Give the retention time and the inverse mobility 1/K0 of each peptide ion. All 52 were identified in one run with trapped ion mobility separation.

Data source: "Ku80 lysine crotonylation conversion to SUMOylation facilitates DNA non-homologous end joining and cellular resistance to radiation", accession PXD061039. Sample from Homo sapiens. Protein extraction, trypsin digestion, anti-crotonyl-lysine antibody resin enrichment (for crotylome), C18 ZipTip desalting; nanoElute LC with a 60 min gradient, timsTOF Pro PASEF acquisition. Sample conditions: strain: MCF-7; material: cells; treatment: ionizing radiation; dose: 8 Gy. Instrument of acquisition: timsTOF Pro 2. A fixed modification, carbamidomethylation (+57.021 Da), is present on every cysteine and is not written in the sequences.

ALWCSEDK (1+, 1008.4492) RT 13.6 min; 1/K0 = 1.191
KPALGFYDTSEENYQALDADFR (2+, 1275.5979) RT 55.8 min; 1/K0 = 1.323
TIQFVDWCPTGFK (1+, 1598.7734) RT 63.9 min; 1/K0 = 0.780
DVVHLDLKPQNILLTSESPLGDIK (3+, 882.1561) RT 74.4 min; 1/K0 = 0.963
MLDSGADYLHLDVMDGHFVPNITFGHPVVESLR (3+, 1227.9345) RT 77.9 min; 1/K0 = 1.202
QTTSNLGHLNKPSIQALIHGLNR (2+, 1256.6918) RT 41.7 min; 1/K0 = 1.330
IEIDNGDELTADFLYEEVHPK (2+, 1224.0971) RT 69.0 min; 1/K0 = 1.314
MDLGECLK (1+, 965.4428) RT 23.9 min; 1/K0 = 1.168
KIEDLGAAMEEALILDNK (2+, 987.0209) RT 68.4 min; 1/K0 = 1.182
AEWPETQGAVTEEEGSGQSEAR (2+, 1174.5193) RT 25.9 min; 1/K0 = 1.254
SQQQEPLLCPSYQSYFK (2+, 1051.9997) RT 52.3 min; 1/K0 = 1.190
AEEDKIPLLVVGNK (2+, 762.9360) RT 40.5 min; 1/K0 = 1.049
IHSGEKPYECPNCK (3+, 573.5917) RT 3.9 min; 1/K0 = 0.818
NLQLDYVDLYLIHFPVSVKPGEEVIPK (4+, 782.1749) RT 80.7 min; 1/K0 = 0.975
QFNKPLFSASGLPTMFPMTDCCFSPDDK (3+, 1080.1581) RT 76.9 min; 1/K0 = 1.072
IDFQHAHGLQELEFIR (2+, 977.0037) RT 51.9 min; 1/K0 = 1.173
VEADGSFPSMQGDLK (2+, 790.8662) RT 35.0 min; 1/K0 = 1.055
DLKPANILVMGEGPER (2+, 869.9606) RT 47.4 min; 1/K0 = 1.092
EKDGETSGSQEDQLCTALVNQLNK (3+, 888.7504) RT 44.7 min; 1/K0 = 0.978
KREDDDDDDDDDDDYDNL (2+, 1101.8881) RT 16.9 min; 1/K0 = 1.167
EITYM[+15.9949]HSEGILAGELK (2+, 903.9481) RT 36.1 min; 1/K0 = 1.142
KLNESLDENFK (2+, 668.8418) RT 15.2 min; 1/K0 = 0.974
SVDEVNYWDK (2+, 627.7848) RT 25.8 min; 1/K0 = 0.922
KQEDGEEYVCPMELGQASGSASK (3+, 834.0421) RT 30.1 min; 1/K0 = 0.951
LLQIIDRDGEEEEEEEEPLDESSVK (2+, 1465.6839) RT 46.0 min; 1/K0 = 1.357
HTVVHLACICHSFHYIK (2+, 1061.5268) RT 24.0 min; 1/K0 = 1.275
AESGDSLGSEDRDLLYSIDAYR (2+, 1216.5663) RT 56.6 min; 1/K0 = 1.278
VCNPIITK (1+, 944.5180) RT 12.7 min; 1/K0 = 1.086
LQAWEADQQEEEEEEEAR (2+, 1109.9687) RT 26.5 min; 1/K0 = 1.191
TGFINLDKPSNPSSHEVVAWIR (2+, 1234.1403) RT 50.2 min; 1/K0 = 1.322
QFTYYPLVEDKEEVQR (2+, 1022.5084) RT 38.6 min; 1/K0 = 1.210
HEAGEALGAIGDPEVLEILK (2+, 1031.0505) RT 69.8 min; 1/K0 = 1.220
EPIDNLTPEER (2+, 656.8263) RT 22.0 min; 1/K0 = 0.952
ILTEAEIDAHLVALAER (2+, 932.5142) RT 62.7 min; 1/K0 = 1.238
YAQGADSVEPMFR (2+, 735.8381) RT 30.4 min; 1/K0 = 1.000
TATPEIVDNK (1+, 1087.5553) RT 10.2 min; 1/K0 = 1.103
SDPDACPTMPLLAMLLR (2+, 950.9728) RT 87.8 min; 1/K0 = 1.149
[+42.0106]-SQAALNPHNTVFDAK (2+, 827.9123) RT 33.6 min; 1/K0 = 1.078
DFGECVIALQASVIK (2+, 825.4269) RT 71.3 min; 1/K0 = 1.086
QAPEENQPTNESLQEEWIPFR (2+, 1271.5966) RT 61.6 min; 1/K0 = 1.293
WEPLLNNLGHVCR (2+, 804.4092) RT 43.2 min; 1/K0 = 1.088
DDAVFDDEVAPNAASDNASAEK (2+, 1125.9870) RT 34.6 min; 1/K0 = 1.212
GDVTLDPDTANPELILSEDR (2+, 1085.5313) RT 62.5 min; 1/K0 = 1.203
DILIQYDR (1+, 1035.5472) RT 32.2 min; 1/K0 = 1.188
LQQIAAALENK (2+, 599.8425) RT 25.7 min; 1/K0 = 0.927
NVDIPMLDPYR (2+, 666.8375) RT 57.5 min; 1/K0 = 0.950
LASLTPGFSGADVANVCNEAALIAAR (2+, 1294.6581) RT 73.0 min; 1/K0 = 1.338
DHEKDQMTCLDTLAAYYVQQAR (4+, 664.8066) RT 60.8 min; 1/K0 = 0.926
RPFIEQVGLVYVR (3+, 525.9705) RT 49.0 min; 1/K0 = 0.837
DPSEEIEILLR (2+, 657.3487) RT 69.7 min; 1/K0 = 0.958
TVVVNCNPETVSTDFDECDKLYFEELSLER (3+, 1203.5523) RT 72.3 min; 1/K0 = 1.126
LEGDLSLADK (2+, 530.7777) RT 23.1 min; 1/K0 = 0.845